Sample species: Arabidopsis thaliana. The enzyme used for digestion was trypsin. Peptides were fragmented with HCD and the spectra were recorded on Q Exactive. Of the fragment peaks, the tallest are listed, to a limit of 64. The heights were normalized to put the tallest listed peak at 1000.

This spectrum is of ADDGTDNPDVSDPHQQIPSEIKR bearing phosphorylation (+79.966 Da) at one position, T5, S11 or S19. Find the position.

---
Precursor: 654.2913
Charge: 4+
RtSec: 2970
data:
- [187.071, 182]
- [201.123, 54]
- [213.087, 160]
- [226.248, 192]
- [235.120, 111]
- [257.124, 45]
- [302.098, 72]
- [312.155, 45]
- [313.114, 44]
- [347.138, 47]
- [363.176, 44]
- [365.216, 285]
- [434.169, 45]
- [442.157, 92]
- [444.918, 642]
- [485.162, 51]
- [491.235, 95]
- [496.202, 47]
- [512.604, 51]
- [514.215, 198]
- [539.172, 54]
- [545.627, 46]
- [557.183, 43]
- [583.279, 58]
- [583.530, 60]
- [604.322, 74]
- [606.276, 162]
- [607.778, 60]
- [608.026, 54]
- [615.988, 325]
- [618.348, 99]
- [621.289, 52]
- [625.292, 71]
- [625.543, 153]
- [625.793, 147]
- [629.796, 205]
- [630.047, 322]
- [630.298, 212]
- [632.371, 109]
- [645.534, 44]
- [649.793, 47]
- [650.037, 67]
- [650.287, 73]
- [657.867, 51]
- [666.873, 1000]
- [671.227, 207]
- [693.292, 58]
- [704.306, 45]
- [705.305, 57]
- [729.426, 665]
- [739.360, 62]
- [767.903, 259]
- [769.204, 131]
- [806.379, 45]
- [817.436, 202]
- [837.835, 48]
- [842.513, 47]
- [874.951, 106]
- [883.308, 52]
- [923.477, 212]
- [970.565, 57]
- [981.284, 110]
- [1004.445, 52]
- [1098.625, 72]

ADDGT[Phospho]DNPDVSDPHQQIPSEIKR, with T5 as the site. Checked against y16+++ at 615.988, y13++ at 767.903 and y16++ at 923.477: T5 fits, no fit for S11. For y11+++ at 444.918, y11++ at 666.873 and y6 at 729.426, T5 gives a match and placement on S19 gives none.

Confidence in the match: very high, 99%
Peak annotations: b2 = 187.07, PD internal = 213.09, PH internal = 235.12, QQ internal = 257.12, b3 = 302.10, PDV internal = 312.16, PHQ internal = 363.18, y6++ = 365.22, b5-H3PO4 = 442.16, y11+++ = 444.92, PHQQ internal = 491.24, PDVSD internal = 514.22, b6-H3PO4 = 557.18, PHQQI internal = 604.32, y21++++ = 607.78, y21++++ M+1 = 608.03, y16+++ = 615.99, y10++ = 618.35, precursor-H3PO4++++ = 629.80, precursor-H3PO4++++ M+1 = 630.05, precursor-H3PO4++++ M+2 = 630.30, y5 = 632.37, precursor-H2O++++ = 649.79, precursor-NH3++++ = 650.04, precursor-NH3++++ M+1 = 650.29, y11-H2O++ = 657.87, y11++ = 666.87, b7-H3PO4 = 671.23, y6 = 729.43, y13++ = 767.90, b7 = 769.20, y14++ = 817.44, b16-H3PO4++ = 837.84, y7 = 842.51, y15++ = 874.95, b9-H3PO4 = 883.31, y16++ = 923.48, y8 = 970.57, b9 = 981.28, y9 = 1098.63